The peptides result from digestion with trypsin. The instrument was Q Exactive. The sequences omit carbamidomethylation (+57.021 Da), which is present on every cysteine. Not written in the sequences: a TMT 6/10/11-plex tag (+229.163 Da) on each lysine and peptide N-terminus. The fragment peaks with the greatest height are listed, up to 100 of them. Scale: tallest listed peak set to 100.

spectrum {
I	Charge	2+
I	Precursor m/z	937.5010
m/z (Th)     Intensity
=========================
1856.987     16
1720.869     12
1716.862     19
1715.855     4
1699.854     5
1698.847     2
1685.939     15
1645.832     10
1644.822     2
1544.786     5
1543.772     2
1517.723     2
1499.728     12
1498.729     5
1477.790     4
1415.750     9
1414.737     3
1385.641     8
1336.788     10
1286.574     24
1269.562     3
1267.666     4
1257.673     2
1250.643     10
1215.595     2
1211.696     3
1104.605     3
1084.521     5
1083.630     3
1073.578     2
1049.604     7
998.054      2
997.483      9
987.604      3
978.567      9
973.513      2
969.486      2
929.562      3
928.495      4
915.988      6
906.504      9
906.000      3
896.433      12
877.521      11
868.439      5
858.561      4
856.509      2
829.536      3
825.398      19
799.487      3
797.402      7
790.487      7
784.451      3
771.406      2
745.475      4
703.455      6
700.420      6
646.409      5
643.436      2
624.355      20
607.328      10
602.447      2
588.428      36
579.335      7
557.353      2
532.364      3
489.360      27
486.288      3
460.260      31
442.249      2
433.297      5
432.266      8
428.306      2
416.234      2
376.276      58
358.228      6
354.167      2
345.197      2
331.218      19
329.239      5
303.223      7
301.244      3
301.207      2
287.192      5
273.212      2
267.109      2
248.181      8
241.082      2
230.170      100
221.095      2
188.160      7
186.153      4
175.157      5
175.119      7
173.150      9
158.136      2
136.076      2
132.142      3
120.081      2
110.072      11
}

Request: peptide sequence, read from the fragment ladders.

A neutral mass of 1872.987 Da follows from the precursor at m/z 937.5010 with charge 2+.

y ladder, starting at 19.018 for water plus a proton, read from the C-terminus:
y1 376.276: +357.258 = K(+229.16)
y2 489.360: +113.084 = L/I
y3 588.428: +99.068 = V
y4 703.455: +115.027 = D
y5 790.487: +87.032 = S
y6 877.521: +87.034 = S
y7 978.567: +101.046 = T
y8 1049.604: +71.037 = A
y ion 1267.666: +218.062 = possibly A + M(+15.99), or M + S
y ion 1414.737: +147.071 = F
y ion 1543.772: +129.035 = E
MH+ - last y ion: 330.22 = T with the terminal +229.16

Take a proton (1.007) as the start and read the b series from the N-terminus:
b1 331.218: +330.211 = T with the terminal +229.16
b2 460.260: +129.042 = E
b3 607.328: +147.068 = F
b ion 825.398: +218.070 = possibly A + M(+15.99), or M + S
b ion 896.433: +71.035 = A
b ion 997.483: +101.050 = T
b ion 1084.521: +87.038 = S
b ion 1286.574: +202.053 = possibly D + S
b ion 1385.641: +99.067 = V
b ion 1498.729: +113.088 = L/I
(MH+ - H2O) less the final b ion: 357.26 = K(+229.16)

These singly charged ions give only part of the sequence: TEF{218.070}ATSSDVLK. L is written for L/I.

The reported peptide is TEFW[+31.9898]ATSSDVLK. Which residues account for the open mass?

218.070 = W[+31.9898] (calculated 218.069)
The peptide's calculated mass is 1872.987 Da.

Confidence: 90%
Annotation: 120.081 = imm F; 230.170 = whole tag; 303.223 = a1; 331.218 = b1; 376.276 = y1; 432.266 = a2; 442.249 = b2-H2O; 460.260 = b2; 489.360 = y2; 579.335 = a3; 588.428 = y3; 607.328 = b3; 703.455 = y4; 790.487 = y5; 797.402 = a4; 825.398 = b4; 868.439 = a5; 877.521 = y6; 896.433 = b5; 928.495 = p-H2O^2; 969.486 = a6; 978.567 = y7; 997.483 = b6; 1049.604 = y8; 1084.521 = b7; 1250.643 = y9-NH3; 1267.666 = y9; 1286.574 = b9; 1385.641 = b10; 1414.737 = y10; 1498.729 = b11; 1543.772 = y11